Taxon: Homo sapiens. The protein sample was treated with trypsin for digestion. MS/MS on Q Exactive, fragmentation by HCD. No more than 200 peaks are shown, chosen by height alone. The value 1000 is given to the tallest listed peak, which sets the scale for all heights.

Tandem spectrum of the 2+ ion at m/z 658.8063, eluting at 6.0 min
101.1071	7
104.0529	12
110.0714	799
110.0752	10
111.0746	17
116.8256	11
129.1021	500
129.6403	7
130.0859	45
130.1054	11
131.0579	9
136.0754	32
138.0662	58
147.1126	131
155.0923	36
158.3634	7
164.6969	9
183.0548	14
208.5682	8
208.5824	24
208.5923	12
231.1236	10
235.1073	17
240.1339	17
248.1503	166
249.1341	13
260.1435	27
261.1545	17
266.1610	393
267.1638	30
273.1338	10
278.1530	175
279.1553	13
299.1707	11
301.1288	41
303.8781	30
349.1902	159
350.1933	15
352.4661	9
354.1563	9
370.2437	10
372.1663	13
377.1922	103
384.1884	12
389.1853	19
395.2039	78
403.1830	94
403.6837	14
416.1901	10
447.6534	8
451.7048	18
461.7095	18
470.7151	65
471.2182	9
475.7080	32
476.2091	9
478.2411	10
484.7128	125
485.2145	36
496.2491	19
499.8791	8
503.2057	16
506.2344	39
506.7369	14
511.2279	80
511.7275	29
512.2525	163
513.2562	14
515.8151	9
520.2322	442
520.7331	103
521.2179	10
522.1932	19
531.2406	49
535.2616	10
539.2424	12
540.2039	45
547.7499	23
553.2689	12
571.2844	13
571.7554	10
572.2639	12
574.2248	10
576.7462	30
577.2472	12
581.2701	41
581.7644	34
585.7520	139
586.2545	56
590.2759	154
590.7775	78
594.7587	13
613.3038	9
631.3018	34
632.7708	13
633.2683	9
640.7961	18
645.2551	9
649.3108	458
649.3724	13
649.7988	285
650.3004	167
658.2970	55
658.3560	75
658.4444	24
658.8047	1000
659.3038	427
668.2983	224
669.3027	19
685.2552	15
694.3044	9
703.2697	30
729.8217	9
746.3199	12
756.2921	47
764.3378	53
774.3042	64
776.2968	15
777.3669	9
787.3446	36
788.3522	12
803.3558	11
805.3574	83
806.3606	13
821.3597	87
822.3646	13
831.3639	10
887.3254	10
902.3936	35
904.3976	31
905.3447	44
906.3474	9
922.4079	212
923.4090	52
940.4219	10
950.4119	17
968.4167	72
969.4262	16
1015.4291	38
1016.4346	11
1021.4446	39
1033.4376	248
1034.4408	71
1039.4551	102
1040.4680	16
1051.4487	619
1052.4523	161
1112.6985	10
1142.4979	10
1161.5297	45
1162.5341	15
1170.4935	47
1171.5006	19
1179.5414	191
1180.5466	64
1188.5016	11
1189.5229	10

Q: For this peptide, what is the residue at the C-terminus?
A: That is lysine (K).

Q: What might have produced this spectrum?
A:
  HKETGN(+0.98)HYAMK: secure

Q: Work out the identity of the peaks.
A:
147.1126 → y1
278.1530 → y2
349.1902 → y3
512.2525 → y4
649.3108 → y5
764.3378 → y6
821.3597 → y7
922.4079 → y8
461.7095 → y8++
1051.4487 → y9
1179.5414 → y10
590.2759 → y10++
266.1610 → b2
395.2039 → b3
496.2491 → b4
553.2689 → b5
668.2983 → b6
805.3574 → b7
403.1830 → b7++
968.4167 → b8
484.7128 → b8++
1039.4551 → b9
520.2322 → b9++
1170.4935 → b10
585.7520 → b10++
129.1021 → y1-H2O
130.0859 → y1-NH3
260.1435 → y2-H2O
904.3976 → y8-H2O
1033.4376 → y9-H2O
1161.5297 → y10-H2O
581.2701 → y10-H2O++
581.7644 → y10-NH3++
248.1503 → b2-H2O
249.1341 → b2-NH3
377.1922 → b3-H2O
478.2411 → b4-H2O
535.2616 → b5-H2O
787.3446 → b7-H2O
950.4119 → b8-H2O
475.7080 → b8-H2O++
1021.4446 → b9-H2O
511.2279 → b9-H2O++
576.7462 → b10-H2O++
777.3669 → a7
940.4219 → a8
1142.4979 → a10
649.7988 → parent-H2O++
658.8047 → parent++
235.1073 → YA internal
273.1338 → HY-CO internal
301.1288 → HY internal
372.1663 → HYA internal
503.2057 → HYAM internal
101.1071 → immonium K
104.0529 → immonium M
110.0714 → immonium H
136.0754 → immonium Y
111.0746 → immonium H isotope
130.1054 → y1-H2O isotope
267.1638 → b2 isotope
279.1553 → y2 isotope
350.1933 → y3 isotope
403.6837 → b7++ isotope
476.2091 → b8-H2O++ isotope
485.2145 → b8++ isotope
511.7275 → b9-H2O++ isotope
513.2562 → y4 isotope
520.7331 → b9++ isotope
577.2472 → b10-H2O++ isotope
586.2545 → b10++ isotope
590.7775 → y10++ isotope
650.3004 → parent-H2O++ isotope
659.3038 → parent++ isotope
669.3027 → b6 isotope
788.3522 → b7-H2O isotope
806.3606 → b7 isotope
822.3646 → y7 isotope
923.4090 → y8 isotope
969.4262 → b8 isotope
1034.4408 → y9-H2O isotope
1052.4523 → y9 isotope
1162.5341 → y10-H2O isotope
1171.5006 → b10 isotope
1180.5466 → y10 isotope